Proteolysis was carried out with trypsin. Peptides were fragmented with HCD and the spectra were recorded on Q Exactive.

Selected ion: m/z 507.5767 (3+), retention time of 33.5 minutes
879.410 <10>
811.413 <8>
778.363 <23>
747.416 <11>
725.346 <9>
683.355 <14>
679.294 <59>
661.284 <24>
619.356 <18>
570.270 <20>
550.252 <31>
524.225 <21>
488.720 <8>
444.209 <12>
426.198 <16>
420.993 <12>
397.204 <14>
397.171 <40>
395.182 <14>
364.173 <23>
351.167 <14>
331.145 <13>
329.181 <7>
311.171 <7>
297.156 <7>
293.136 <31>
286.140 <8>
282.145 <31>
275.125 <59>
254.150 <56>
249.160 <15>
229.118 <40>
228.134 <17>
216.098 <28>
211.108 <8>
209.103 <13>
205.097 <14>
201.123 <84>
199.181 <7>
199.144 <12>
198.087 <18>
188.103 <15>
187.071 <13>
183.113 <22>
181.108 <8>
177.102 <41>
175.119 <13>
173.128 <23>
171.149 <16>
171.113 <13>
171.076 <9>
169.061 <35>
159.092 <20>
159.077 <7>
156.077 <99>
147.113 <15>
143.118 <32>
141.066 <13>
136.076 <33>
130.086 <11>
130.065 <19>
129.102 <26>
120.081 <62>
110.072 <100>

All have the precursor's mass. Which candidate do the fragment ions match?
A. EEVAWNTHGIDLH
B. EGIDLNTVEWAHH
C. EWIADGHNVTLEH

The answer is B. Matched b and y ion counts: 1 for A, 8 for B and 1 for C.

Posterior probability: 99%
Fragment assignments:
immonium H	110.07
y1	156.08
a2	159.08
immonium W	159.09
b2-18	169.06
b2	187.07
y2-18	275.13
b3-18	282.15
internal GID	286.14
y2	293.14
internal LNT-18	311.17
internal LNT	329.18
y5-18(2+)	331.15
y3	364.17
internal WAH	395.18
b4-18	397.17
internal DLNT	444.21
y8-17(2+)	488.72
internal EWAH	524.23
y4	550.25
y5-18	661.28
y5	679.29
b7-18	725.35
y6	778.36
y7	879.41